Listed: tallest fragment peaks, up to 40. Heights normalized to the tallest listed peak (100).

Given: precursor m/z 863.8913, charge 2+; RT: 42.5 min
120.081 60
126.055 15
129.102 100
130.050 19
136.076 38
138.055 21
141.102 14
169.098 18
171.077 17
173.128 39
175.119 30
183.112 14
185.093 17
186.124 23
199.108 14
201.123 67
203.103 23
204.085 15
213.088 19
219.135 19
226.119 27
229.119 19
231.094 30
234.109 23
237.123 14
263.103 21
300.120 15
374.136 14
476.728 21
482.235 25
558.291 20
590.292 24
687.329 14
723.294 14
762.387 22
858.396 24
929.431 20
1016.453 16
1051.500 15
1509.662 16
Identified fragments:
219.135  y2+
558.291  b6+
687.329  b7+
858.396  b9+
929.431  b10+
1016.453  b11+
201.123  y2-H2O+
120.081  immonium F
Top hit: IGKGSDEGNASTEFDIS, 90%
PTMs: none
Elemental formula: C71H111N19O31
Monoisotopic mass: 1725.7693 Da
Error: -0.7 ppm
Intensity explained: 25%
Backbone bonds with an ion: 6 of 16
Neutral mass: 1725.768 Da
Order taken from the database: I1-D6, G8-N9, T12-D15, I16-S17

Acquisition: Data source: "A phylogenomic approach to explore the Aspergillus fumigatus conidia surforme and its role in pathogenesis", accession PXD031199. Experimental condition: material: conidial surface peptides (trypsin shaving); medium: potato dextrose agar. The digestion used trypsin. Acquisition instrument: Q Exactive HF.